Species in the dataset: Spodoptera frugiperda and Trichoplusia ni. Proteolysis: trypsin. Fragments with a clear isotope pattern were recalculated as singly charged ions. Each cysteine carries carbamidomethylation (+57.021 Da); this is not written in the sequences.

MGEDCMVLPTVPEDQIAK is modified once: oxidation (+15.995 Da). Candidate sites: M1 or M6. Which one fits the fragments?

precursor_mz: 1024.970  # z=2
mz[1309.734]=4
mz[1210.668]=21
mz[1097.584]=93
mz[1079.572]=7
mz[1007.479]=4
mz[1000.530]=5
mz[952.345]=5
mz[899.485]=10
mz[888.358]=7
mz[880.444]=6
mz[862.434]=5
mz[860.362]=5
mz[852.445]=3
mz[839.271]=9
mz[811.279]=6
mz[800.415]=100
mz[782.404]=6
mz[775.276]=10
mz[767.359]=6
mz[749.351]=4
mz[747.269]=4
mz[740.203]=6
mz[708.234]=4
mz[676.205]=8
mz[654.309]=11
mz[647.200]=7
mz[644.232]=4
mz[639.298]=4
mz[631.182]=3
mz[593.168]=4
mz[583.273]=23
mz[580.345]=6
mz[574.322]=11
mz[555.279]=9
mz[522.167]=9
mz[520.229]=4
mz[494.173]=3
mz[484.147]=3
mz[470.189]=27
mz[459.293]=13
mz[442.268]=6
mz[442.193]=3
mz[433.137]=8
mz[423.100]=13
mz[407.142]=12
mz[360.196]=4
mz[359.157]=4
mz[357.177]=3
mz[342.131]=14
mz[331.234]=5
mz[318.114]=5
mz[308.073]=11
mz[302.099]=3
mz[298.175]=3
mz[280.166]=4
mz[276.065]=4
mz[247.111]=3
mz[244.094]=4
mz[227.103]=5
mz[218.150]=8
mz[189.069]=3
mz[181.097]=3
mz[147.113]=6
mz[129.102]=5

It is on M6, making the peptide MGEDCM(ox)VLPTVPEDQIAK. b3 at 318.114, b4 at 433.137 and b5 at 593.168 can be matched with the modification on M6, but not with it on M1.

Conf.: firm
Fragment annotation: 129.10 y1-H2O, 147.11 y1, 189.07 b2, 218.15 y2, 227.10 internal-PE, 244.09 internal-DQ, 247.11 internal-M(ox)V, 276.07 internal-DC, 280.17 internal-PTV-H2O, 298.18 internal-PTV, 302.10 internal-GED, 308.07 internal-CM(ox), 318.11 b3, 331.23 y3, 342.13 internal-PED, 357.18 internal-DQI, 360.20 internal-M(ox)VL, 407.14 internal-CM(ox)V, 423.10 internal-DCM(ox), 433.14 b4, 442.27 y4-NH3, 459.29 y4, 470.19 internal-PEDQ, 520.23 internal-CM(ox)VL, 522.17 internal-DCM(ox)V, 574.32 y5, 583.27 internal-PEDQI, 593.17 b5, 639.30 internal-PTVPED, 654.31 internal-PEDQIA, 676.21 b6-CH4SO, 740.20 b6, 775.28 b7-CH4SO, 782.40 y7-H2O, 800.42 y7, 811.28 a7, 839.27 b7, 888.36 b8-CH4SO, 899.49 y8, 1000.53 y9, 1079.57 y10-H2O, 1097.58 y10, 1210.67 y11, 1309.73 y12